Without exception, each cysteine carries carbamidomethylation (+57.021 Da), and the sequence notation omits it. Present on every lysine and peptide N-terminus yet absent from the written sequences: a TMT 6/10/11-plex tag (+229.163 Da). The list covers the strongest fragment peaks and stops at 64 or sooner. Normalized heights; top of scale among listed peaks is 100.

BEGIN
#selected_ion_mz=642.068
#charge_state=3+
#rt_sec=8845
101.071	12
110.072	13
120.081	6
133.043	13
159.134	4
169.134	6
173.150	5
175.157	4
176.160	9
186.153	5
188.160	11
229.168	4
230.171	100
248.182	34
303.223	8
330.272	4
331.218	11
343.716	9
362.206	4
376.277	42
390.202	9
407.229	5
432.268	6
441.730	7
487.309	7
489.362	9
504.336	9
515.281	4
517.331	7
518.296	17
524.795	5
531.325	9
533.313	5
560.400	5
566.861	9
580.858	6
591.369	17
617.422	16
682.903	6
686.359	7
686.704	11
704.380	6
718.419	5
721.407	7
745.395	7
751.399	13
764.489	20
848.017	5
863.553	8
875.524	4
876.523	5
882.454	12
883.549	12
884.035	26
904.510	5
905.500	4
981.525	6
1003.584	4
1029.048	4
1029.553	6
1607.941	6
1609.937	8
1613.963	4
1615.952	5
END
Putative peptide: TTTGNKVFGALK - very high, 99%
Modified residues: only the fixed ones
Calculated monoisotopic mass: 1923.1762 Da
Share of listed intensity explained: 41%
Backbone bonds with an ion: 10 of 11
Organism: Mus musculus
Measured neutral mass: 1923.182 Da
Order taken from the database: G4-N5
Ions assigned:
376.28: y1
489.36: y2
560.40: y3
617.42: y4
764.49: y5
863.55: y6
331.22: b1
432.27: b2
533.31: b3
704.38: b5
531.33: b6^2+
580.86: b7^2+
682.90: b9^2+
718.42: b10^2+
303.22: a1
120.08: Imm-F
230.17: tag ion

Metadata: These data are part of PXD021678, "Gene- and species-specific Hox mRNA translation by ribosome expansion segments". The origin of the sample is Mus musculus. Sample conditions: strain: C3H/10T1/2; material: cell lysate; extract: 4xS1m aptamer RNA pulldown, RNase A eluate. Proteins were proteolysed with trypsin. Instrument: LTQ Orbitrap Elite (fragmentation by HCD).